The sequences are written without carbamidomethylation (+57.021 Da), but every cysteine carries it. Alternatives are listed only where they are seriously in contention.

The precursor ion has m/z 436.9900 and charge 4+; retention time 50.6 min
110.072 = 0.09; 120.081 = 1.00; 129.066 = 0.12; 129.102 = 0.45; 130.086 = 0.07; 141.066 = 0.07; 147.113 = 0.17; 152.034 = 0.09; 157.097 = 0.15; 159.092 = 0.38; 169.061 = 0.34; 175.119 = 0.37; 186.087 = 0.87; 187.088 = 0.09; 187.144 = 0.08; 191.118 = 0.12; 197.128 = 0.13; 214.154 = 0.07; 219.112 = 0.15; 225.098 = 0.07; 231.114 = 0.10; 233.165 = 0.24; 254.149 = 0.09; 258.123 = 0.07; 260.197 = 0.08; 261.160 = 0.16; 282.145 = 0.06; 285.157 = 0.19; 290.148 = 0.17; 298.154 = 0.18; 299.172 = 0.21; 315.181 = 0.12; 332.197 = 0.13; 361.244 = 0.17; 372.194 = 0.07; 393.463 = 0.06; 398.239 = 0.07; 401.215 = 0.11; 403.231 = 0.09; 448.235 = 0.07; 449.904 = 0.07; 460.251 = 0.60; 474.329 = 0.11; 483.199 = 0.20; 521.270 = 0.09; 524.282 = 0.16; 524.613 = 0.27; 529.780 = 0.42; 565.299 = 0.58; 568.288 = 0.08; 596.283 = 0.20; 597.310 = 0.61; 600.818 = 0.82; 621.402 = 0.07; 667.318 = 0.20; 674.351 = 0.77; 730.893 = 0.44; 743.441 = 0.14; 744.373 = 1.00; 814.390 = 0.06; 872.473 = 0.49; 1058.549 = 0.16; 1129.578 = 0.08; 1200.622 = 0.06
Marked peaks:
m/z 110.072: immonium H
m/z 120.081: immonium F
m/z 129.102: a_2
m/z 157.097: b_2
m/z 159.092: immonium W
m/z 175.119: y_1
m/z 186.087: int GQ
m/z 187.088: int GQ isotope
m/z 191.118: int FA-CO
m/z 219.112: int FA
m/z 233.165: int LF-CO
m/z 258.123: int AW
m/z 261.160: int LF
m/z 285.157: b_3
m/z 290.148: y_2
m/z 299.172: int GQL
m/z 315.181: int WK
m/z 332.197: int LFA
m/z 398.239: b_4
m/z 403.231: y_3
m/z 448.235: b_12^3
m/z 449.904: y_11^3
m/z 460.251: y_4
m/z 521.270: y_8-NH3^2
m/z 524.282: b_14^3
m/z 524.613: b_14^3 isotope
m/z 529.780: y_8^2
m/z 565.299: y_9^2
m/z 597.310: y_5
m/z 600.818: y_10^2
m/z 674.351: y_11^2
m/z 730.893: y_12^2
m/z 744.373: y_6
m/z 872.473: y_7
m/z 1058.549: y_8
m/z 1129.578: y_9
m/z 1200.622: y_10
Call: VGQLFAAWKFHGLDR
Estimated confidence: very high
Competing matches: none in contention
Modifications: none
Calculated monoisotopic mass: 1743.9209 Da
Precursor error: +5.7 ppm
Intensity explained: 79%
Bond coverage: 13 of 14
Protein: Hyaluronan and proteoglycan link protein 3 (HAPLN3, Q96S86)
Protein positions: 296-310
Species: Homo sapiens
Observed mass: 1743.931 Da
Order not shown by the fragments: V1-G2

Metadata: The material is from Homo sapiens. Digestion was done with trypsin. Fragmentation was carried out by HCD.